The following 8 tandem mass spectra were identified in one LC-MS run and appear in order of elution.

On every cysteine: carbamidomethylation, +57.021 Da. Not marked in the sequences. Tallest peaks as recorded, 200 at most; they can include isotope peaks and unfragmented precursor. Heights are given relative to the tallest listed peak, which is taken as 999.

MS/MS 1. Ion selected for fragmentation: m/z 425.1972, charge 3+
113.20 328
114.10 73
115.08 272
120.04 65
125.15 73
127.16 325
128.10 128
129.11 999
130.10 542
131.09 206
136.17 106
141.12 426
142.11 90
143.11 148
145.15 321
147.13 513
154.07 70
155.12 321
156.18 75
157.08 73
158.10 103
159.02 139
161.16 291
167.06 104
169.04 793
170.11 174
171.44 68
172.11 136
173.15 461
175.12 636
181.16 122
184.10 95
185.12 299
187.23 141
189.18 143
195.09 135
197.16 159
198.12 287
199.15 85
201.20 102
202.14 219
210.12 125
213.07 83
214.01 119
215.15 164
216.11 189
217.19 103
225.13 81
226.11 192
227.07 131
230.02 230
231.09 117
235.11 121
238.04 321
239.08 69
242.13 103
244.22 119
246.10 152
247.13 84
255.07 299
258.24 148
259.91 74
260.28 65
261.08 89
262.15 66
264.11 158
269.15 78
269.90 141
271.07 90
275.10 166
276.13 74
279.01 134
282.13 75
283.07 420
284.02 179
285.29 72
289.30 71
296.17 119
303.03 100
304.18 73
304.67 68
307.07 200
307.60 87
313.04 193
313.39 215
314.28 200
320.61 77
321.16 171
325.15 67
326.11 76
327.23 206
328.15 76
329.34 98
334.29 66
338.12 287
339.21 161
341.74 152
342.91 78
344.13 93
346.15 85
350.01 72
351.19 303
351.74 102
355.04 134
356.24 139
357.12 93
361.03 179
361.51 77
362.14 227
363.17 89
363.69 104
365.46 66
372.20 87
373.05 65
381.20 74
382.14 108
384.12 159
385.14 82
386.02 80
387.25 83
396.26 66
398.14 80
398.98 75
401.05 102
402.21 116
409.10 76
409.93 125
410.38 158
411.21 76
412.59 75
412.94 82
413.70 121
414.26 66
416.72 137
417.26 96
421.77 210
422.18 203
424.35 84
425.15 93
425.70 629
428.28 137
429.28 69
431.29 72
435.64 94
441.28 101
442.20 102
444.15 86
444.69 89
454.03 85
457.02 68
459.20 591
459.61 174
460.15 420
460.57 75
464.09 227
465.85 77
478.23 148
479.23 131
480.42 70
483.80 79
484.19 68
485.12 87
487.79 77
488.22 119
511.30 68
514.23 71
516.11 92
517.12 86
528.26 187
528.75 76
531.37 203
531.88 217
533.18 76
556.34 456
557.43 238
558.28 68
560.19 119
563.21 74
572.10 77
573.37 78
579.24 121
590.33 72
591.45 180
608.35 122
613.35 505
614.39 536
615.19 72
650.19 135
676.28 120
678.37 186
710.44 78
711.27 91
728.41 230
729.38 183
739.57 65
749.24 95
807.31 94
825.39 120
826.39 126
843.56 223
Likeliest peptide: EGGGMNDGPPSKK
Estimated probability: 0.99
Calculated monoisotopic mass: 1272.5769 Da
Protein's organism: Prymnesium parvum
Fragment annotation: y1-H2O = 129.11 | b2-H2O = 169.04 | y4 = 459.20 | y1 = 147.13 | y6 = 613.35 | y5 = 556.34 | b4-H2O = 283.07 | y7 = 728.41 | y3 = 362.14 | y2 = 275.10

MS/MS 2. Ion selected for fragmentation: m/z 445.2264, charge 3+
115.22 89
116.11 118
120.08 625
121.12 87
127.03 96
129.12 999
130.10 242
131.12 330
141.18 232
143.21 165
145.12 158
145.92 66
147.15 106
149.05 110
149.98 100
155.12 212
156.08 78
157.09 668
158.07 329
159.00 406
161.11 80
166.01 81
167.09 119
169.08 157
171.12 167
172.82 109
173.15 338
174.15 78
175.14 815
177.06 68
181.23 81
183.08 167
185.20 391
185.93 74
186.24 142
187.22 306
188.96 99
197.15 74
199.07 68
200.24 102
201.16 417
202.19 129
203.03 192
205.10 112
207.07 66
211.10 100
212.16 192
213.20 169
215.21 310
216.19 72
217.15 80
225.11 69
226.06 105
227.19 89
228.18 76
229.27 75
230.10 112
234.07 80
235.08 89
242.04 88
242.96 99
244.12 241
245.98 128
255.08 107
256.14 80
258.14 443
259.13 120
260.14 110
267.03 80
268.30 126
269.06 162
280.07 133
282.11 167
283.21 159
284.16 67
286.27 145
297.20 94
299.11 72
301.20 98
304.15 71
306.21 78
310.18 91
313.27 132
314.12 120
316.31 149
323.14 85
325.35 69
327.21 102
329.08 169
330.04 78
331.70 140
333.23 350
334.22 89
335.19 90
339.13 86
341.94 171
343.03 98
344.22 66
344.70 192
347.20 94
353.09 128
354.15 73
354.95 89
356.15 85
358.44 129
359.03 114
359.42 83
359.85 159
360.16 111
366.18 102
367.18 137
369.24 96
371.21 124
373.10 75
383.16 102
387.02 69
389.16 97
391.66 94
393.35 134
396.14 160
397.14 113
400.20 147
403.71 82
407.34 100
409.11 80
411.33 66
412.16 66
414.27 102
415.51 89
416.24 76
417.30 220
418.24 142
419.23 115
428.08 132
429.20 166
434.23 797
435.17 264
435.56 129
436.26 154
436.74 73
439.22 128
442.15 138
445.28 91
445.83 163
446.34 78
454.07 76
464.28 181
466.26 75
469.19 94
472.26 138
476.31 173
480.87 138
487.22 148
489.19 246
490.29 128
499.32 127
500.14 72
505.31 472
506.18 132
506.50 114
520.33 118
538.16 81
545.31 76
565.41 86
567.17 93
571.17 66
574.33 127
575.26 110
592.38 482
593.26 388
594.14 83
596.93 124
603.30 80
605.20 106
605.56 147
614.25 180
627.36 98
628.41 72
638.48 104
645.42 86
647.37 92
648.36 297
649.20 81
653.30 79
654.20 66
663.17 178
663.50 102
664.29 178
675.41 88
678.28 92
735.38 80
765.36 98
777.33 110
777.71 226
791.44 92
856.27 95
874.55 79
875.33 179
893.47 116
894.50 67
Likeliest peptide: GAEAIGATASATSAR
Estimated probability: 0.99
Calculated monoisotopic mass: 1332.6634 Da
Protein's organism: Prymnesium parvum
Fragment annotation: b2 = 129.12 | y1 = 175.14 | y4 = 434.23 | y1-H2O = 157.09 | y6 = 592.38 | y5 = 505.31 | b3 = 258.14 | y3 = 333.23 | y4 isotope = 435.17 | b4 = 329.08 | y5 isotope = 506.18 | b6 = 499.32 | y13^2+ = 603.30 | y4-H2O = 416.24

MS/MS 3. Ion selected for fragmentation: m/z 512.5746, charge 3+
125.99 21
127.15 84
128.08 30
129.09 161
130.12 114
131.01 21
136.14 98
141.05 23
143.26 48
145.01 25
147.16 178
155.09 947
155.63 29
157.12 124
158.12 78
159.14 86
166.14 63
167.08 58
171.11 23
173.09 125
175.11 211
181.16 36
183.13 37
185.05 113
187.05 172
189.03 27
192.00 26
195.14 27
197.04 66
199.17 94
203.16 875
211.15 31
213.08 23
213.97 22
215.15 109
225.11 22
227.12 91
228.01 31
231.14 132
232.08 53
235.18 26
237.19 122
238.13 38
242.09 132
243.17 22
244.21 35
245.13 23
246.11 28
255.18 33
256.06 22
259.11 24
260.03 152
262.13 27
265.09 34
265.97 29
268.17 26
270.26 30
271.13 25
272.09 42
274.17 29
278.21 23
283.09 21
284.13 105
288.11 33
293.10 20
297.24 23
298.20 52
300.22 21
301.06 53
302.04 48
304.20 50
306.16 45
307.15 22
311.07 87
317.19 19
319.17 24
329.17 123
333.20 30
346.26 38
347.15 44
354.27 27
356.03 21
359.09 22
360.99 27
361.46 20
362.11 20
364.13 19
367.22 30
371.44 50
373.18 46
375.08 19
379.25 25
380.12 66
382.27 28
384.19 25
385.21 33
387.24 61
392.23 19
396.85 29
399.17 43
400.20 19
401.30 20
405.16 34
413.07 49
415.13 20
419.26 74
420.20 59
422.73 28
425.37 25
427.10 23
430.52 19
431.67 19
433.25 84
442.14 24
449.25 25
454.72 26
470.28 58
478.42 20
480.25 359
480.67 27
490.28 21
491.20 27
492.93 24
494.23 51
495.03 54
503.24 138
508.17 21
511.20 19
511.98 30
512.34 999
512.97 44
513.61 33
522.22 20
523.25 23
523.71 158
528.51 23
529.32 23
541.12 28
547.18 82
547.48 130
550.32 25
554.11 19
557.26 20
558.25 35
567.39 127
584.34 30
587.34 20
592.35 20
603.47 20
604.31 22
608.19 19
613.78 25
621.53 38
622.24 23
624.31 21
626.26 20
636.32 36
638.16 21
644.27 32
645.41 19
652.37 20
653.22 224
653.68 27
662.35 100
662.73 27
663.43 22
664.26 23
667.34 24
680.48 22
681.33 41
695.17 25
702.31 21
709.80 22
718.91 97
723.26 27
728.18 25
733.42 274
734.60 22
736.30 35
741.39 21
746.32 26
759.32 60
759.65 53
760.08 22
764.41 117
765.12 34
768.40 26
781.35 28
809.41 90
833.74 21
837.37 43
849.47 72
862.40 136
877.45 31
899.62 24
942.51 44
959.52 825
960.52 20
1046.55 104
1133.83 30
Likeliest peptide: VMGDSSPEADKLMR
Estimated probability: 0.99
Calculated monoisotopic mass: 1534.7120 Da
Protein's organism: Prymnesium parvum
Fragment annotation: a2 = 203.16 | y8 = 959.52 | y8^2+ = 480.25 | y6 = 733.42 | y12^2+ = 653.22 | y1 = 175.11 | y9^2+ = 523.71 | y7 = 862.40 | b2 = 231.14 | y4 = 547.48 | y10^2+ = 567.39 | y1-H2O = 157.12 | y9 = 1046.55 | y5 = 662.35 | y13^2+ = 718.91 | y3 = 419.26 | y2 = 306.16 | y6 isotope = 734.60 | b5 = 490.28 | y8 isotope = 960.52

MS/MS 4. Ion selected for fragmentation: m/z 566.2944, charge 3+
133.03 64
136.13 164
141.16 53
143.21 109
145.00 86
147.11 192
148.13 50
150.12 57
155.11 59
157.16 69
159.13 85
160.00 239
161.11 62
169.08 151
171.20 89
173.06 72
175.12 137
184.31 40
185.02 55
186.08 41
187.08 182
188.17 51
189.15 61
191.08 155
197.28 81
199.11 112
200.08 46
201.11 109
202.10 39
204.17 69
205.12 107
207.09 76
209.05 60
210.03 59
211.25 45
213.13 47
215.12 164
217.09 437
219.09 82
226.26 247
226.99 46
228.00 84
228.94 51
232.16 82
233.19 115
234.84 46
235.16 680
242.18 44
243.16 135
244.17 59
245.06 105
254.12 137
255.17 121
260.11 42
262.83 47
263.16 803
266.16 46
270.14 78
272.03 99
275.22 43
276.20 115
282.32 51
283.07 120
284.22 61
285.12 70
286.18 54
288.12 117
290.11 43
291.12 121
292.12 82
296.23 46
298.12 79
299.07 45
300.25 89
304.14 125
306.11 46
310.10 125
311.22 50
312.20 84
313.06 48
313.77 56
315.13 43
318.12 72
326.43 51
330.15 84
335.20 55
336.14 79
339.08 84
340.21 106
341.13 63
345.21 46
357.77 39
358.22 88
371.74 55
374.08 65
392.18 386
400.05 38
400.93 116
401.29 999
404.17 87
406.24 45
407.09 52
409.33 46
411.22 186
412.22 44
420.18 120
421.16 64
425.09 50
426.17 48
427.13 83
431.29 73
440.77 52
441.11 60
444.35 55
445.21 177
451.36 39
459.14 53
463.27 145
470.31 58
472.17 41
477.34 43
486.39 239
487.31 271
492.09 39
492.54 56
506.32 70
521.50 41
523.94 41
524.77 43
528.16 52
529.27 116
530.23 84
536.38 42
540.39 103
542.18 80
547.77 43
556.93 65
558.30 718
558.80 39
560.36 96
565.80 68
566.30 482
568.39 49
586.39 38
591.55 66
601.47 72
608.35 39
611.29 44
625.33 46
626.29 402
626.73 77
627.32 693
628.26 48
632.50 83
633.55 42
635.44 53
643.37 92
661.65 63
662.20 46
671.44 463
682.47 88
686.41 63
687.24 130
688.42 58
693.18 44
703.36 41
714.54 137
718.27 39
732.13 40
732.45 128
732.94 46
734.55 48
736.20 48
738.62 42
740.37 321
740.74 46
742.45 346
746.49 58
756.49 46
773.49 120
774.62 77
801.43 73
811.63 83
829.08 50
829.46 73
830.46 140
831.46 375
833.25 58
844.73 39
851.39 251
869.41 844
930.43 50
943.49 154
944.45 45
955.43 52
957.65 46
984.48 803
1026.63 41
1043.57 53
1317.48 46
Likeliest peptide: RGGSSLLASNQPKPPGM
Estimated probability: 0.99
Calculated monoisotopic mass: 1695.8726 Da
Protein's organism: Prymnesium parvum
Fragment annotation: y4 = 401.29 | b6 = 558.30 | y12^2+ = 627.32 | b7 = 671.44 | y6 = 626.29 | b8 or y15^2+ = 742.45 | y8-NH3 = 851.39 | b5 = 445.21 | b3^2+ = 136.13 | b10 = 943.49 | b10-H2O^2+ = 463.27 | b3-NH3 = 254.12 | a3 = 243.16 | y3 = 304.14 | y5 = 529.27 | b4-H2O = 340.21 | b6-H2O = 540.39 | p-H2O^3+ = 560.36 | a7 = 643.37 | b4 = 358.22 | a4 = 330.15 | y2 = 207.09 | b9 = 829.46 | y1 = 150.12 | y9 = 955.43 | b10 isotope = 944.45

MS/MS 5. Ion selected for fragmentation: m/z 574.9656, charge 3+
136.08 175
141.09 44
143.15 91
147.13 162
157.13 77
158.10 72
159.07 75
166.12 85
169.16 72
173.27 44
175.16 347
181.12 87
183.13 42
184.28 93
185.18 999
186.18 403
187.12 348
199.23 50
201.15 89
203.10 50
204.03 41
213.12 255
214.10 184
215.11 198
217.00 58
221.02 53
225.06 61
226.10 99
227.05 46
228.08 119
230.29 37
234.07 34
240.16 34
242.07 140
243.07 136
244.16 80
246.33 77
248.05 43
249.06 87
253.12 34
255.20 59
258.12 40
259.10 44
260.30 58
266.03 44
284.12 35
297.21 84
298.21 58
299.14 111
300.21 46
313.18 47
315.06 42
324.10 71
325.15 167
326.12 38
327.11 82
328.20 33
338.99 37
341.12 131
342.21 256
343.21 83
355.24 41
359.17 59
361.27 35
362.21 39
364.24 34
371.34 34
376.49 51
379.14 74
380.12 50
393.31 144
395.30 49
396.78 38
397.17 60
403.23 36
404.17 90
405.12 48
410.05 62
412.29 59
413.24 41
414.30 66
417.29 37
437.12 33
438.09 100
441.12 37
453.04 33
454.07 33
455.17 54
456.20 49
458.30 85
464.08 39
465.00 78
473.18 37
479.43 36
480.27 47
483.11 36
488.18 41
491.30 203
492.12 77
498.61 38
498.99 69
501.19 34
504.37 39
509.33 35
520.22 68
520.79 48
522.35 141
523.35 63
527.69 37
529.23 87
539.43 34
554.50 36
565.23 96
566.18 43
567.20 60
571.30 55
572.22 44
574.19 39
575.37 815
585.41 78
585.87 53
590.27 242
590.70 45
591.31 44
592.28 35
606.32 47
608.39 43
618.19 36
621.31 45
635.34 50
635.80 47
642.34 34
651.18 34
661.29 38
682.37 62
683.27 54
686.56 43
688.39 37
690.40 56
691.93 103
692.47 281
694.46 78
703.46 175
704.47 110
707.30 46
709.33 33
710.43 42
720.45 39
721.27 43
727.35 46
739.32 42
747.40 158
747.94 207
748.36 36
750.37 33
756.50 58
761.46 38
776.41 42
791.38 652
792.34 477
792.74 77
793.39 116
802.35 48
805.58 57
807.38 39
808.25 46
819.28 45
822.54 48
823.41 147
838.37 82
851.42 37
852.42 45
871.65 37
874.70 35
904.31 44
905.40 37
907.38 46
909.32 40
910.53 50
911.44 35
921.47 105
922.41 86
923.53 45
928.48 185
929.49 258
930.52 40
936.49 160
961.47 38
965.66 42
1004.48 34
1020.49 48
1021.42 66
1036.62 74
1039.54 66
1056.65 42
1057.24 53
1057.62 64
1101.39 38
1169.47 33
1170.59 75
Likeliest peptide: IVQNVLQHPGDEAFR
Estimated probability: 0.99
Calculated monoisotopic mass: 1721.8849 Da
Protein's organism: Prymnesium parvum
Fragment annotation: a2 = 185.18 | y7 = 791.38 | y1 = 175.16 | b2 = 213.12 | y8 = 928.48 | y3 = 393.31 | y4 = 522.35 | b3 = 341.12 | y12^2+ = 691.93 | y9^2+ = 529.23 | y4 isotope = 523.35

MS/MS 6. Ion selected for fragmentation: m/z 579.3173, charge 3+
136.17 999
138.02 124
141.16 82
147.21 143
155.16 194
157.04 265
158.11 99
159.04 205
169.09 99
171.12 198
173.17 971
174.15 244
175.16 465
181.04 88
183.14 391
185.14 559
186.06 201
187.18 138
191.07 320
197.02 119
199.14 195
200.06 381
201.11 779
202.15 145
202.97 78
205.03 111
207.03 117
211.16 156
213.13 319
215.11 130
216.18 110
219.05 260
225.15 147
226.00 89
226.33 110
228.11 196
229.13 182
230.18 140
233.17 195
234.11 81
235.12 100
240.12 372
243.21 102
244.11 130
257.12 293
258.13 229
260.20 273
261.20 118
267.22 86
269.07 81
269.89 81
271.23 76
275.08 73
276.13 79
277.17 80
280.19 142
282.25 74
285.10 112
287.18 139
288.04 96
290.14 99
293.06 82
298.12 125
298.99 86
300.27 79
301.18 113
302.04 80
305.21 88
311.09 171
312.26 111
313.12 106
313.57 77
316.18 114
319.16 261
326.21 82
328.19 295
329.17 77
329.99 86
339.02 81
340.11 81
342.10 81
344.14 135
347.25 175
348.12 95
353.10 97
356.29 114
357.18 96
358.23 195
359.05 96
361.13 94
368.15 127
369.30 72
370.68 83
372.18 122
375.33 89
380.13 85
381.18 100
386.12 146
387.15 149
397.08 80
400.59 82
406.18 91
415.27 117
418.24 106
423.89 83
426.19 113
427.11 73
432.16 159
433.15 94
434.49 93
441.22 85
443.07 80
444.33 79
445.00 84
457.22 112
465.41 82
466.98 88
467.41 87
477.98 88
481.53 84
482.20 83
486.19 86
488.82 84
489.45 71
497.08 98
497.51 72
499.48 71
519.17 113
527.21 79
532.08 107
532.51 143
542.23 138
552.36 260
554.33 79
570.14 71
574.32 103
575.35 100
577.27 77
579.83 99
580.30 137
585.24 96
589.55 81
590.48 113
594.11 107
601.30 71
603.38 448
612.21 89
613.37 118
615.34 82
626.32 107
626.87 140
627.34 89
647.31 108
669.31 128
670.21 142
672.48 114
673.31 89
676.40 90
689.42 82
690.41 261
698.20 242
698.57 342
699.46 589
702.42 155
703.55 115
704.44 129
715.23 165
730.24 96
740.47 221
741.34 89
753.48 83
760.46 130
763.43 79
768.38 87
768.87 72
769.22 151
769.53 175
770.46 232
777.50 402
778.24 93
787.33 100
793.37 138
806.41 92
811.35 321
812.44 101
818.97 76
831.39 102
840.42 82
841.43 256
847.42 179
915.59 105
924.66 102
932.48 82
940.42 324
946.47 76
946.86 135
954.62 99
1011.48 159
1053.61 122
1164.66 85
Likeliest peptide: VTGAGVAQQIAAHNASKL
Estimated probability: 0.99
Calculated monoisotopic mass: 1734.9377 Da
Protein's organism: Prymnesium parvum
Fragment annotation: a2 = 173.17 | b2 = 201.11 | b2-H2O = 183.14 | b3-H2O = 240.12 | y8 = 811.35 | y2 = 260.20 | y7 = 740.47 | y3 = 347.25 | b5 = 386.12 | y14^2+ = 704.44 | y6 = 669.31 | y4 = 418.24 | y9 = 924.66 | y7 isotope = 741.34 | y17^2+ = 818.97

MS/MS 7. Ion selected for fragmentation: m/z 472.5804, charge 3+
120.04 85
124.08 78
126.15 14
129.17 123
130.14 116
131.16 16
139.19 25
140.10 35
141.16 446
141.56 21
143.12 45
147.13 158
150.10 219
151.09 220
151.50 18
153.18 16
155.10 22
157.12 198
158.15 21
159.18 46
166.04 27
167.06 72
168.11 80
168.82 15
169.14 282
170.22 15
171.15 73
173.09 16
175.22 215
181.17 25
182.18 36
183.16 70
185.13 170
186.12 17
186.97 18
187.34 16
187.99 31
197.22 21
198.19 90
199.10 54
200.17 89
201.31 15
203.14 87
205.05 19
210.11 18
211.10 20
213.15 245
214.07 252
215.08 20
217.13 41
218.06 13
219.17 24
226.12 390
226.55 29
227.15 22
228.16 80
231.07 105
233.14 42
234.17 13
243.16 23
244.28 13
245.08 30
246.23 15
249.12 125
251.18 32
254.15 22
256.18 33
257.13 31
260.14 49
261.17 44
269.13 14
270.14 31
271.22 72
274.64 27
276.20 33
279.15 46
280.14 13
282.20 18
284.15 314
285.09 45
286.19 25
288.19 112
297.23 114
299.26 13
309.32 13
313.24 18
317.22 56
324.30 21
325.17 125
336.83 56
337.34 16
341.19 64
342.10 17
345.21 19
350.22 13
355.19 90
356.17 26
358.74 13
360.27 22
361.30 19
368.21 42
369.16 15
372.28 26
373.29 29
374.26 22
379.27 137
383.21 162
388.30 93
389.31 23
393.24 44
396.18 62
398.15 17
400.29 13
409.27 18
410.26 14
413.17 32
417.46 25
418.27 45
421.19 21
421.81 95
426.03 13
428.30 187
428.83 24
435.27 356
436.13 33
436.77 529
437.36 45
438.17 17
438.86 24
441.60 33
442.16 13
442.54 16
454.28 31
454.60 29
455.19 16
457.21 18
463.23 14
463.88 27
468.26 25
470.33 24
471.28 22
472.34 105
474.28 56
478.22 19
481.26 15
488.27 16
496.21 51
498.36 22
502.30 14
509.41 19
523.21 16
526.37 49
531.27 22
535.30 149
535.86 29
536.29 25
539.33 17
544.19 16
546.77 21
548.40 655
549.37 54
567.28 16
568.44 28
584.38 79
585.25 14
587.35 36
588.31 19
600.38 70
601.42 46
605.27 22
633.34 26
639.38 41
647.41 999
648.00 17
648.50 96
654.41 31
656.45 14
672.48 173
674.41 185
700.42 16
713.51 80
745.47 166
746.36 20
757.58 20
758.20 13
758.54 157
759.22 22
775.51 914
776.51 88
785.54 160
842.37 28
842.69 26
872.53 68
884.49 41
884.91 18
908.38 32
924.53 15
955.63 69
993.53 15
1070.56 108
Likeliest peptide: TM[+15.9949]PDAVIHFAGLK
Estimated probability: 0.90
Calculated monoisotopic mass: 1414.7279 Da
Protein's organism: Prymnesium parvum
Fragment annotation: y6 = 672.48 | y7 = 785.54 | y1 = 147.13 | y5 = 535.30 | b2 = 249.12 | y1-H2O = 129.17 | y10 = 1070.56 | y4 = 388.30 | imm(F) = 120.04 | y9 = 955.63 | y3 = 317.22 | y2 = 260.14 | y8 = 884.49 | y4 isotope = 389.31

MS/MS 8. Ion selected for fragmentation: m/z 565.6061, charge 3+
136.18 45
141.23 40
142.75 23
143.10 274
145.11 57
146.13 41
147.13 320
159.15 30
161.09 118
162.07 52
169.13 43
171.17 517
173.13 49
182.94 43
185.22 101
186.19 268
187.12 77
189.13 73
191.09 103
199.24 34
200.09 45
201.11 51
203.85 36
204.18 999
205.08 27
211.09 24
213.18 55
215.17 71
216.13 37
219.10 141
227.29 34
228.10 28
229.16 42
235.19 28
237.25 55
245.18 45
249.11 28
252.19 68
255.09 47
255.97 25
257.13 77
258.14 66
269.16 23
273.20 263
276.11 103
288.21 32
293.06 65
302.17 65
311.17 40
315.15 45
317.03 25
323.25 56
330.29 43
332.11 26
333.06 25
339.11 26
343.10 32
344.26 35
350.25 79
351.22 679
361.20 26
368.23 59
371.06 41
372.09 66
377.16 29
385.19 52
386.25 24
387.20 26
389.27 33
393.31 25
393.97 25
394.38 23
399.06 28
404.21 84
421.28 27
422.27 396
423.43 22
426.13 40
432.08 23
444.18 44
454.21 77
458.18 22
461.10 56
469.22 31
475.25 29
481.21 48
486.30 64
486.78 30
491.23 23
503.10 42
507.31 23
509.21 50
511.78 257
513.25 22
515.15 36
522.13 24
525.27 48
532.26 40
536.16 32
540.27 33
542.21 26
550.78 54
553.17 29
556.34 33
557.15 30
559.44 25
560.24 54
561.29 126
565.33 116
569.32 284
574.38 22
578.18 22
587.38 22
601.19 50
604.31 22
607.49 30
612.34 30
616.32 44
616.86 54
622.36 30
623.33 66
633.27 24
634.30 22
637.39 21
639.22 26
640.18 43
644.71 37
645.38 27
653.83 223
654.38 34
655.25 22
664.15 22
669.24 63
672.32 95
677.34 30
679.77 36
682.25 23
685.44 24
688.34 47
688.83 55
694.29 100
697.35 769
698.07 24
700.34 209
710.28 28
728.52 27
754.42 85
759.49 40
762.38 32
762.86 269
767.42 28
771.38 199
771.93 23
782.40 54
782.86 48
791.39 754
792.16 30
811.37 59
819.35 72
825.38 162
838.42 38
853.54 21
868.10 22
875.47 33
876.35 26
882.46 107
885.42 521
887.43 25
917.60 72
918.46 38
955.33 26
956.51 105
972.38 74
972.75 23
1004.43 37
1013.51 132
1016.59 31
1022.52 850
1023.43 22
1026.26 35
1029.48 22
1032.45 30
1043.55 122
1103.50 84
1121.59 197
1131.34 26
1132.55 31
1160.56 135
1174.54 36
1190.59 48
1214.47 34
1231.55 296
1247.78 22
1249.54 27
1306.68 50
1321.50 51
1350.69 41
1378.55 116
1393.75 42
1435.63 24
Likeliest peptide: LGMSGQVHNAMFAFGK
Estimated probability: 0.99
Calculated monoisotopic mass: 1693.8069 Da
Protein's organism: Prymnesium parvum
Fragment annotation: y2 = 204.18 | y9 = 1022.52 | y13^2+ = 697.35 | y15^2+ = 791.39 | y3 = 351.22 | y8 = 885.42 | b2 = 171.17 | y4 = 422.27 | y1 = 147.13 | y5 = 569.32 | a2 = 143.10 | y14^2+ = 762.86 | y2-H2O = 186.19 | y9^2+ = 511.78 | y12^2+ = 653.83 | y6 = 700.34 | y7 = 771.38 | y10 = 1121.59 | y10^2+ = 561.29 | y4-H2O = 404.21 | b3 = 302.17 | y12 = 1306.68 | y13 = 1393.75 | b4 = 389.27 | y11 = 1249.54 | y4 isotope = 423.43 | b6 = 574.38 | y9 isotope = 1023.43

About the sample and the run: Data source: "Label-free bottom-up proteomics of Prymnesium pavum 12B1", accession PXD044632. The analysed material came from Prymnesium parvum. Lyophilized cells lysed in urea/SDS buffer, sonicated, reduced (DTT), alkylated (IAA), trypsin digested; nanoLC C18 (150 mm) 183-min gradient, Orbitrap Fusion positive mode, data-dependent HCD with ion-trap MS2. Recorded for this sample: strain: 12B1; material: lyophilized cell pellet; extract: tryptic peptides (urea/SDS lysate). The digestion used trypsin. Acquisition details: instrument Orbitrap Fusion, fragmentation HCD. The fragment scans are low resolution (about ±0.5 m/z).